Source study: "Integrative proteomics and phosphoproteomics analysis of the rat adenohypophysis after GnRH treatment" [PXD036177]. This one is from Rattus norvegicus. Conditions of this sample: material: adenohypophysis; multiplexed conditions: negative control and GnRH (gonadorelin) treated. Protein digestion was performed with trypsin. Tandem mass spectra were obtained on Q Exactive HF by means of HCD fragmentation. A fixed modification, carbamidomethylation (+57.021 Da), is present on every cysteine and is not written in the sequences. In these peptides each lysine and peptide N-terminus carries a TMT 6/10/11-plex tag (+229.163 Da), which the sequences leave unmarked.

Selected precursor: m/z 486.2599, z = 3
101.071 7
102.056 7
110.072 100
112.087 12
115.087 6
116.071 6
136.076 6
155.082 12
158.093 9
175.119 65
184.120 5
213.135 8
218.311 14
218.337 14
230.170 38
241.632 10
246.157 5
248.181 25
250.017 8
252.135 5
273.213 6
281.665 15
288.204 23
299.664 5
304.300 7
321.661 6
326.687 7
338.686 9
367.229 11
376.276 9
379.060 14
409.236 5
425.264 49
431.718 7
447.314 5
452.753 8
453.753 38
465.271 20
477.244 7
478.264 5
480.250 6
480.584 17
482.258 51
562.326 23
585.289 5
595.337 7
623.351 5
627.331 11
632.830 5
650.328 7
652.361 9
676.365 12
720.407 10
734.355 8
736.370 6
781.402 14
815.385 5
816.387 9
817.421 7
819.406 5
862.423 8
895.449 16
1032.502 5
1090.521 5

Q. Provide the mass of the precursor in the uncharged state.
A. 1455.758 Da, i.e. (m/z − 1.00728) × 3.

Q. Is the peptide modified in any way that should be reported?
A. None to report.

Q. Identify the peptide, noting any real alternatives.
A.
1. HDLGENHHLR: confident, 99%

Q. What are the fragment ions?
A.
- 175.119: y1
- 288.204: y2
- 425.264: y3
- 213.135: y3(2+)
- 562.326: y4
- 281.665: y4(2+)
- 676.365: y5
- 338.686: y5(2+)
- 862.423: y7
- 431.718: y7(2+)
- 367.229: b1
- 184.120: b1(2+)
- 482.258: b2
- 241.632: b2(2+)
- 595.337: b3
- 652.361: b4
- 326.687: b4(2+)
- 781.402: b5
- 895.449: b6
- 1032.502: b7
- 585.289: b8(2+)
- 158.093: y1-17
- 632.830: b9-18(2+)
- 480.250: parent-18(3+)
- 480.584: parent-17(3+)
- 102.056: E immonium
- 110.072: H immonium
- 112.087: R-17 immonium
- 230.170: whole tag

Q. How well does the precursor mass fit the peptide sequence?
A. The calculated m/z comes out at 486.2584, for an error of +3.1 ppm.

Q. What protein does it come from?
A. Polypyrimidine tract-binding protein 1 (Ptbp1, Q00438), residues 539 to 548; it is shared, with other genes numbering 2.